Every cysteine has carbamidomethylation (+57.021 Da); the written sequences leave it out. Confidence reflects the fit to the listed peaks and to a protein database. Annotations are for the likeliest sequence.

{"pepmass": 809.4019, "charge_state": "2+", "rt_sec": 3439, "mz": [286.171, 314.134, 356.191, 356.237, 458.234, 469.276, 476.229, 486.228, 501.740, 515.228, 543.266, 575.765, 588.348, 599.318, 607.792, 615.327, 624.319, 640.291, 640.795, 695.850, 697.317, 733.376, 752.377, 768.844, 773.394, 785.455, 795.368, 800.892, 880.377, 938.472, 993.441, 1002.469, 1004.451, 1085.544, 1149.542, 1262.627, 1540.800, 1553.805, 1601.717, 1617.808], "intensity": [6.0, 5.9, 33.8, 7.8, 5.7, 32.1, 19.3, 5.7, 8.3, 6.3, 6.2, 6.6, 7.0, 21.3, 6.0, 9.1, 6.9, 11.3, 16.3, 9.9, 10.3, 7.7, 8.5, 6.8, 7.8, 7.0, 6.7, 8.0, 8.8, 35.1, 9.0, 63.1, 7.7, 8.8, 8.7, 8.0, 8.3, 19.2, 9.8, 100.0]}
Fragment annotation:
y4 476.229
y6 733.376
y9 1002.469
y9^2+ 501.740
y10 1149.542
y11 1262.627
y12^2+ 695.850
y13^2+ 752.377
b3 356.191
b4 469.276
y9-CH4SO 938.472
y10-CH4SO 1085.544
b5-NH3 599.318
prec-NH3^2+ 800.892
prec 1617.808
Sequences that fit: {"NLQLFPGDEKPGM[Oxidation]R": "high"}
Modified residues: oxidation on M13
Molecular formula: C70H112N20O22S
Calculated monoisotopic mass: 1616.7981 Da
Precursor error: -5.5 ppm
Explained intensity: 64%
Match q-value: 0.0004
From protein: Aspartate--tRNA ligase, mitochondrial (msd1, O94242)
Taxon: Schizosaccharomyces pombe
Observed mass: 1616.789 Da
Order not shown by the fragments: P6-D8, E9-K10, P11-R14

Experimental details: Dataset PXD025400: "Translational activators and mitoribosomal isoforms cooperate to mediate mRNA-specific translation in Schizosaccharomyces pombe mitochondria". The sample derives from Schizosaccharomyces pombe 927. The sample: material: mitochondria; extract: anti-cMyc immunoprecipitate. Enzymatic digestion was performed using trypsin. Note that the instrument was timsTOF Pro.